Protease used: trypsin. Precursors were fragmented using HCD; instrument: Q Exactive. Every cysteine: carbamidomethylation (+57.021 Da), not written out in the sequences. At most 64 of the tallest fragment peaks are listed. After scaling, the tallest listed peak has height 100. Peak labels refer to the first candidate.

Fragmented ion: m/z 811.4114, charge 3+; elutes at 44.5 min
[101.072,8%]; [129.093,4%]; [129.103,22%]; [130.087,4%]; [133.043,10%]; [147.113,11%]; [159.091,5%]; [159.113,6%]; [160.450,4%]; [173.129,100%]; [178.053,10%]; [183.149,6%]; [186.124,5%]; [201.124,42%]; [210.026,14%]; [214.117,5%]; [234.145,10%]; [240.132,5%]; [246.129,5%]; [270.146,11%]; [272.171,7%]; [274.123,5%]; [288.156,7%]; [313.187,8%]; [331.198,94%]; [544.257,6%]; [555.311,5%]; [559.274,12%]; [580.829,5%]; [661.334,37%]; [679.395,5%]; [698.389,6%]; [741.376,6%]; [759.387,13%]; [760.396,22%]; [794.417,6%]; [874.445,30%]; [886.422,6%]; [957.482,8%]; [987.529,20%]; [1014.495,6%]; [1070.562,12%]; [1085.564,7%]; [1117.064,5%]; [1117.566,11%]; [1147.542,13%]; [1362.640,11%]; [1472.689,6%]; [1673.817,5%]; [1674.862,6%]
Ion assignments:
- 129.103: y1-H2O
- 130.087: y1-NH3
- 133.043: C(cam) immonium
- 147.113: y1
- 173.129: a2
- 186.124: internal NV-CO
- 201.124: b2
- 214.117: internal NV
- 234.145: y2
- 246.129: internal CL-CO
- 270.146: b3-H2O
- 274.123: internal CL
- 288.156: b3
- 313.187: y3-H2O
- 331.198: y3
- 661.334: y6
- 741.376: b7-H2O
- 759.387: b7
- 760.396: y7
- 874.445: y8
- 886.422: y17-NH3++
- 957.482: b9
- 987.529: y9
- 1014.495: y19-H2O++
- 1070.562: b10
- 1362.640: y13
- 1673.817: y16
Assignment: TVSVEKDPTLGGTCLNVGCIPSK, probability 99%
PTMs: only the fixed ones | Monoisotopic mass: 2431.2087 Da | Mass error: +1.5 ppm | Explained intensity: 76% | Cleavages seen: 12 of 22 | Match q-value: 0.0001 | Measured neutral mass: 2431.212 Da